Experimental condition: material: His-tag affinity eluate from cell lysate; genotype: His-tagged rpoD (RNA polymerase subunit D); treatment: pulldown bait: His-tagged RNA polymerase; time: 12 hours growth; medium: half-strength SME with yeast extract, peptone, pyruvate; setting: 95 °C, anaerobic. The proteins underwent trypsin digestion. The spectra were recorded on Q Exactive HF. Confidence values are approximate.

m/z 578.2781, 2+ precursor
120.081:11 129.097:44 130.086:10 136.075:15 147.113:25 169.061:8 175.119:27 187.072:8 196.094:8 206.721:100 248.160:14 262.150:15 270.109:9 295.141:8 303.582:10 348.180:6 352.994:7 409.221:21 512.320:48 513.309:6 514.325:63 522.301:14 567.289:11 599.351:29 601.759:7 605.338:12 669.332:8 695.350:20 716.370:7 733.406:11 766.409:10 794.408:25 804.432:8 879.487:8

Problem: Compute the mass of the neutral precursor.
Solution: 1154.542 Da = 2 × (m/z − 1.00728).

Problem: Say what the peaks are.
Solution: 120.081 Imm-F, 169.061 b2-H2O, 175.119 y1, 187.072 b2, 262.150 y2, 270.109 b3-H2O, 409.221 y3, 522.301 y4, 605.338 y5-CH4SO, 669.332 y5, 804.432 y7-CH4SO

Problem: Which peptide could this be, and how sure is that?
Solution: EGTAQM[Oxidation]LFSR [secure, 99%]